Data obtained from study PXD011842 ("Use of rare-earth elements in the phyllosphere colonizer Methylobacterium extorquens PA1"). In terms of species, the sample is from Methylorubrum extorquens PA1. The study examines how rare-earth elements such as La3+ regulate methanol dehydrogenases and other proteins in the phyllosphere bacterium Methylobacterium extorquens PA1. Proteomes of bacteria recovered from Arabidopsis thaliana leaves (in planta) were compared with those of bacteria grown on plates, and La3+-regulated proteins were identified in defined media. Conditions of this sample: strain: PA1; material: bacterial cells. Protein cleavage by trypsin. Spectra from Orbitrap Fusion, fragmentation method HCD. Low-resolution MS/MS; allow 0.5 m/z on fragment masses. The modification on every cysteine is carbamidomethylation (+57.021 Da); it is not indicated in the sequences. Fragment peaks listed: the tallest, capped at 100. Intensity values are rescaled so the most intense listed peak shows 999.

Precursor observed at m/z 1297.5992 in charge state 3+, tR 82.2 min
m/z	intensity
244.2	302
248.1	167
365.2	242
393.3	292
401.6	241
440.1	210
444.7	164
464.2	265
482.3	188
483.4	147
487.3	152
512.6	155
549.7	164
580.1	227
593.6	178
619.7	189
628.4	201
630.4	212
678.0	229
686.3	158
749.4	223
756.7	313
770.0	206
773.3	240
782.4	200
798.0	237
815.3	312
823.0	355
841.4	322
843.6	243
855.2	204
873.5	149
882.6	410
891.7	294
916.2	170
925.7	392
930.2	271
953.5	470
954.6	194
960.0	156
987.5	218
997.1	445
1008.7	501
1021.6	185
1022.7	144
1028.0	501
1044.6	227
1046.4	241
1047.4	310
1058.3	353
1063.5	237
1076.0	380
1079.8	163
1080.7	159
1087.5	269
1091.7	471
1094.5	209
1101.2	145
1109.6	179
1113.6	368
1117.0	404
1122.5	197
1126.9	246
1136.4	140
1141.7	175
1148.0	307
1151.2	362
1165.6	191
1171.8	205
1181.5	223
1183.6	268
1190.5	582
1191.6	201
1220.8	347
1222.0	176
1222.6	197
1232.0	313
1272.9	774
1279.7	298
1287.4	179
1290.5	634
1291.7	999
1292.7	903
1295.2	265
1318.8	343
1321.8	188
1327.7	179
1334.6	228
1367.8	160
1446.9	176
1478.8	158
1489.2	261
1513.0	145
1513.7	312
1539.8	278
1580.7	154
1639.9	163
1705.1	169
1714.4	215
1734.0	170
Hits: no confident match
Measured neutral mass: 3889.776 Da